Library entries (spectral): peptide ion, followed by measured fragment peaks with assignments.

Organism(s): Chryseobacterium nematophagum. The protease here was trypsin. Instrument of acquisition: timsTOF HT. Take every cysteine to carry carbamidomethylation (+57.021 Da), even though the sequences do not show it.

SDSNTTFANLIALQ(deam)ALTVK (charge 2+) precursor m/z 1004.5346
343.195 9
347.235 10
474.238 7
487.179 11 b5-H2O
505.188 21 b5
522.248 8
531.351 8 y5
543.204 7
570.219 11
588.226 39 b6-H2O
606.238 15 b6
657.311 7
659.397 26
684.361 10
693.327 12
717.274 14
735.285 20
753.307 15 b7
765.354 8
770.867 9
773.472 14 y7
806.323 23 b8-H2O
813.398 16
814.414 12
824.345 8 b8
836.395 11
843.530 18
844.514 56 y8
864.437 16
957.597 24 y9
971.464 10
1034.445 7 b10-NH3
1051.477 20 b10
1052.467 7
1070.683 12 y10
1100.510 12
1164.563 9 b11
1171.548 11
1184.724 37 y11
1242.588 14
1244.570 18
1255.756 17 y12
1256.764 18 y12 M+1
1313.620 30
1384.664 25
1402.829 16 y13
1467.696 20
1485.719 10
1485.726 9
1503.876 7 y14
1524.716 100
1542.734 11
1542.740 10
1609.804 10
1655.809 29
1657.849 8
1726.858 24
1972.054 16
1973.020 19
1973.036 21
1990.045 43
1992.092 7
2008.054 80 p
2008.980 11
Estimated confidence: 0.85

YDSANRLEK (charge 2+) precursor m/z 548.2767
251.103 1 a2
258.144 2 y2-H2O
279.100 4 b2
333.159 2
389.240 1 y3
429.215 1
466.754 1
513.280 2 int NRLE
539.266 6 p-H2O²⁺
544.225 2
544.253 1
545.344 2 y4
642.355 3 y5-NH3
653.339 2
659.386 10 y5
662.321 4
671.346 4
671.353 5
677.288 2
689.363 5
707.310 3 b6
713.404 2 y6-NH3
730.403 2
730.423 12 y6
762.399 2
768.392 1
776.391 1
781.423 1
786.376 4
792.400 4 a7
799.450 3 y7-H2O
800.429 8 y7-NH3
804.387 4
816.416 1
817.453 57 y7
817.459 9
820.388 2 b7
820.405 2
834.413 2
834.420 4
876.389 3
881.469 1
903.433 1
913.463 2
914.466 7 y8-H2O
920.438 1
921.435 3
921.453 2
928.496 1
931.421 2
931.432 2 b8-H2O
932.399 1 b8-NH3
932.481 38 y8
942.479 1
948.420 1
949.436 11 b8
967.450 3
994.518 1
1059.501 1
1059.528 1
1077.576 1
1078.518 6
1094.543 100
1097.591 1
Estimated confidence: 0.99

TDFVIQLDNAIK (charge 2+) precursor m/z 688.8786
217.082 1 b2
242.151 1 int IQ
247.149 1
318.143 1
336.156 1 a3
343.160 2 int LDN
346.139 2 b3-H2O
362.170 3 int DFV
364.151 41 b3
414.202 7 int LDNA
417.204 2
417.215 4
435.224 9 a4
445.206 3 b4-H2O
445.279 5 y4
449.236 1
454.194 1
457.772 3 y8²⁺
463.219 26 b4
470.263 1 int IQLD
475.260 1 int DFVI
477.234 2
491.207 2
525.232 6
526.271 2
542.259 3
542.268 1
543.283 1 y5-NH3
548.314 3
558.297 1 b5-H2O
560.306 15 y5
576.306 6 b5
604.305 1
627.346 2
638.312 3
655.342 8
656.337 2
673.390 32 y6
674.377 2
704.362 6 b6
714.462 1
754.406 2
765.411 1
768.420 3
783.420 19
798.430 1
801.448 73 y7
833.413 1
833.424 2
867.494 1
879.490 3
897.506 5 y8-NH3
914.531 100 y8
914.538 6
931.483 1
995.565 2
996.594 1
1013.595 13
1013.601 15 y9
1017.507 3
1117.548 3 b10
1147.564 3
1160.670 14 y10
1358.736 3
Estimated confidence: 0.99